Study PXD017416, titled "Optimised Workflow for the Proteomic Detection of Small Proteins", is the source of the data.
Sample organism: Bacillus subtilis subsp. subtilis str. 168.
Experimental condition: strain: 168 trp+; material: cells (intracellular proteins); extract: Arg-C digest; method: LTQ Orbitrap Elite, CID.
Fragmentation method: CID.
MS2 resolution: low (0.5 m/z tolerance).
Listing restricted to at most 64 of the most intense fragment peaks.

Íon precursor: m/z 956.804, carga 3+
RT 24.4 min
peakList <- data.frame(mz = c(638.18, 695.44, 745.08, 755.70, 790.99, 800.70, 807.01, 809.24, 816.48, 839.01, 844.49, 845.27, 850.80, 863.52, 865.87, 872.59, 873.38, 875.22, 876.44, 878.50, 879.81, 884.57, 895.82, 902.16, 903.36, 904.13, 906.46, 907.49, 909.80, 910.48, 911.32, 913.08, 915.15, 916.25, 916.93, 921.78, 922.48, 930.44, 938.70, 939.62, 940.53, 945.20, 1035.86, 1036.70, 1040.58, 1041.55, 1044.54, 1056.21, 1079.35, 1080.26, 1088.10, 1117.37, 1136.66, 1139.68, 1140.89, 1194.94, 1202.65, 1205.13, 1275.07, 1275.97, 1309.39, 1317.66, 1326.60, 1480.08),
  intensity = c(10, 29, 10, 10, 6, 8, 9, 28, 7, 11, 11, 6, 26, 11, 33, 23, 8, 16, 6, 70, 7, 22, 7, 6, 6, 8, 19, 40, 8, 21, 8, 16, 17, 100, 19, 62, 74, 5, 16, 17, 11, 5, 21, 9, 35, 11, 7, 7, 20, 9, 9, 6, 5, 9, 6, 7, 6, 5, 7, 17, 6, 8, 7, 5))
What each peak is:
| m/z | ion |
|---|---|
| 910.48 | y8 |
| 1139.68 | y10 +TK |
| 915.15 | y16^2 |
| 816.48 | b8 |
| 1040.58 | b10 +SH |
| 695.44 | b13^2 +PHD |
| 745.08 | b14^2 +V |
| 809.24 | b15^2 +Q |
| 865.87 | b16^2 +I |
| 916.25 | b17^2 +T |
| 1044.54 | b19^2 +KE |
| 1088.10 | b20^2 +S |
| 1136.66 | b21^2 +P |
| 1275.07 | b23^2 +NY |
| 921.78 | b25^3 +TI |
| 911.32 | y8 iso1 |
| 1041.55 | b10 iso1 |
Sequence: MTGAGLRESHPHDVQITKESPNYTIS
Reliability: 0.99
Chemical formula: C122H194N36O42S
Calculated mass: 2867.3872 Da
Intensity explained: 38%
Bond coverage: 13 of 25
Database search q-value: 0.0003
From protein: Inosine-5'-monophosphate dehydrogenase (guaB, P21879)
Residues: 463-488
Measured neutral mass: 2867.390 Da
Order not fixed by the main ion series: M1-E8, S9-H10, P11-D13, N22-Y23, T24-I25